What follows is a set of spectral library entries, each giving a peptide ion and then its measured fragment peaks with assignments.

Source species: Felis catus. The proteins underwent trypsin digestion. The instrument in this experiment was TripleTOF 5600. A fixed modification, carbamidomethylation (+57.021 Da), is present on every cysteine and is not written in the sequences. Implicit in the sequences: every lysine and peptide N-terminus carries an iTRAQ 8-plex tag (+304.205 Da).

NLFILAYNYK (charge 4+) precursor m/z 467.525
103.053 | 8
136.075 | 100 (imm(Y))
139.084 | 13
141.091 | 11
143.109 | 10
145.107 | 10
157.132 | 8
199.182 | 10
200.176 | 8
201.179 | 22
201.188 | 15
203.184 | 19
205.189 | 15
207.111 | 11
219.194 | 15
221.193 | 13
223.199 | 14
227.174 | 11
233.088 | 14
235.114 | 8
259.093 | 9
304.227 | 8
305.204 | 24
305.210 | 16 (intact tag)
349.217 | 5
376.250 | 5
386.270 | 5
390.310 | 9
391.258 | 10 (a(1))
404.280 | 6
411.094 | 9
418.258 | 13
418.299 | 10
419.250 | 82 (b(1))
419.275 | 17
420.242 | 6
420.273 | 3
440.280 | 9
446.272 | 5
451.305 | 36
451.324 | 54 (y(1))
465.307 | 13
489.328 | 5
491.203 | 5
504.323 | 17
504.353 | 10 (a(2))
505.337 | 4
531.344 | 9
532.310 | 8
532.328 | 36
532.344 | 38 (b(2))
532.368 | 14
564.404 | 6
566.346 | 6
587.281 | 5
614.376 | 15 (y(2))
634.380 | 14
651.413 | 19 (a(3))
679.378 | 16
679.393 | 11
679.415 | 38 (b(3))
679.445 | 9
710.374 | 4
711.369 | 5
711.425 | 8
712.410 | 5
728.422 | 8 (y(3))
750.399 | 4
792.462 | 11
792.510 | 24
879.408 | 4
891.510 | 5
905.567 | 4 (b(5))
906.591 | 4
959.527 | 4
962.502 | 3
976.608 | 4 (b(6))
Certainty: very high